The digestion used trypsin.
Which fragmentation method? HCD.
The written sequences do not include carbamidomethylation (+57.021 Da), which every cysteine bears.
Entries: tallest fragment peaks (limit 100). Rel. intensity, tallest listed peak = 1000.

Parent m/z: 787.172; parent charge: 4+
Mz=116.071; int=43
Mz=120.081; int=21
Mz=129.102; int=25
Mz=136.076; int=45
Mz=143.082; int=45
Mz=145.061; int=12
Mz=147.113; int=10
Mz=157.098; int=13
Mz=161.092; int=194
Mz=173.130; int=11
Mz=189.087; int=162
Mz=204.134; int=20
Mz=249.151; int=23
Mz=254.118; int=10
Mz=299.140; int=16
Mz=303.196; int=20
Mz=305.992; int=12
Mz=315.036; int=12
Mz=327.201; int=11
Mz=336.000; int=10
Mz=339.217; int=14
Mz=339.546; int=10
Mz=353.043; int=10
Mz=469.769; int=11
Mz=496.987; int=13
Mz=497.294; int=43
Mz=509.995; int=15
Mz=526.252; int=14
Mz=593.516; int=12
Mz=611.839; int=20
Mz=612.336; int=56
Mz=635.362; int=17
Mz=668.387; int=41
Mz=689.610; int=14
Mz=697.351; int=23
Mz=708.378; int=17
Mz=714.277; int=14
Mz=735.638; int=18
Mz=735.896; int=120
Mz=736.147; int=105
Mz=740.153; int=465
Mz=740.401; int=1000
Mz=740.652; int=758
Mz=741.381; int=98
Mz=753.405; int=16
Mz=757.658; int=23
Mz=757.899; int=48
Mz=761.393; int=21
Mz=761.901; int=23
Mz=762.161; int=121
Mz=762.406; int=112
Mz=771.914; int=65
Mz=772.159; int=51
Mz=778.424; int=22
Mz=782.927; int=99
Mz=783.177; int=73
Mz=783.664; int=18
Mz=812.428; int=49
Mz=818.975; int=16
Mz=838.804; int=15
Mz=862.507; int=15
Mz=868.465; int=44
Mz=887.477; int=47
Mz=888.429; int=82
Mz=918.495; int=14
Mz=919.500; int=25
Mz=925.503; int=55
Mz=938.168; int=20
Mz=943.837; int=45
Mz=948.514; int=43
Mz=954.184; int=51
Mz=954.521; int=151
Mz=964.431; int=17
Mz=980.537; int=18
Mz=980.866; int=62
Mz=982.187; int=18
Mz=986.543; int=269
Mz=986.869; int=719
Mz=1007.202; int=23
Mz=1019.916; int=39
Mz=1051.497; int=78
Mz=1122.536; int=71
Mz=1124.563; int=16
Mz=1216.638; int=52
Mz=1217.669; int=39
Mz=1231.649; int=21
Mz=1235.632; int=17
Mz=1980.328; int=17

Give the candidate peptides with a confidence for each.
TSPSNFKVRFFVLTKASLAYFEDRHGK
Match probability: 99%

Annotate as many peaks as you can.
y1 147.113
y2 204.134
y4 497.294
y4++ 249.151
y7 888.429
y8 1051.497
y8++ 526.252
y9 1122.536
y10 1235.632
y12++ 697.351
y13++ 761.393
y15++ 868.465
y16+++ 612.336
y19+++ 762.406
y24+++ 954.184
y25+++ 986.543
y25++++ 740.153
b2 189.087
b20+++ 753.405
y1-H2O 129.102
a2 161.092
parent-NH3++++ 782.927
Imm-F 120.081
Imm-Y 136.076
y25++++ isotope 740.401
y25++++ 2nd isotope 740.652
y13++ isotope 761.901
parent-NH3++++ isotope 783.177
y24+++ isotope 954.521
y25+++ isotope 986.869